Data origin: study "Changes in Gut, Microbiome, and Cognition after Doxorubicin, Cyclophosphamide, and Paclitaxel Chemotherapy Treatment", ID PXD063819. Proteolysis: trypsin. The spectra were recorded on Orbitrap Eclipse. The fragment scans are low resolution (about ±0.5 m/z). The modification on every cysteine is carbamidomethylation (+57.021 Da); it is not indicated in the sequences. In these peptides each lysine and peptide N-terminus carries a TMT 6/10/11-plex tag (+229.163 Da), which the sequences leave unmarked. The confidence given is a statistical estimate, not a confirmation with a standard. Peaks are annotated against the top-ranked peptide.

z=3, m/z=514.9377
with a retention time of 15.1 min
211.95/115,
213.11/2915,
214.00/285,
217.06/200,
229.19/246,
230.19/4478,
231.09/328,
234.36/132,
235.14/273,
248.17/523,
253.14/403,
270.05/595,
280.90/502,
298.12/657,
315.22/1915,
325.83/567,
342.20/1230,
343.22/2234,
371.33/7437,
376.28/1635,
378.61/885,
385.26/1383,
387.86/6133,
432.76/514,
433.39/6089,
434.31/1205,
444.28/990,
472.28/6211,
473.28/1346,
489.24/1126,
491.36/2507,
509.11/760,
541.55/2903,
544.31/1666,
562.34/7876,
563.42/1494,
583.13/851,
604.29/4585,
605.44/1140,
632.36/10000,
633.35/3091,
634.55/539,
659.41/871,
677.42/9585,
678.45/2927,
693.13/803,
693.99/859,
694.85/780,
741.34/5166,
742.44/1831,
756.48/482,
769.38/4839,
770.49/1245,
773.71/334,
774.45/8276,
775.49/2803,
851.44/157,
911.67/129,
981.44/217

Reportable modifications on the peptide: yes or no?
No, none to report.

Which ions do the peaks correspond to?
632.36,b3+
677.42,y4+
774.45,y5+
562.34,y3+
472.28,b2+
387.86,y5++
433.39,y2+
769.38,b4+
604.29,a3+
633.35,b3+ M+1
678.45,y4+ M+1
775.49,y5+ M+1
491.36,b6++
343.22,b1+
315.22,a1+
544.31,y3-H2O+
376.28,y1+
563.42,y3+ M+1
385.26,b4++
473.28,b2+ M+1
770.49,b4+ M+1
434.31,y2+ M+1
444.28,a2+
659.41,y4-H2O+
509.11,parent-H2O+++
756.48,y5-H2O+
981.44,b6+

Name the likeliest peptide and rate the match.
IECHPDEGK
Match probability: 99%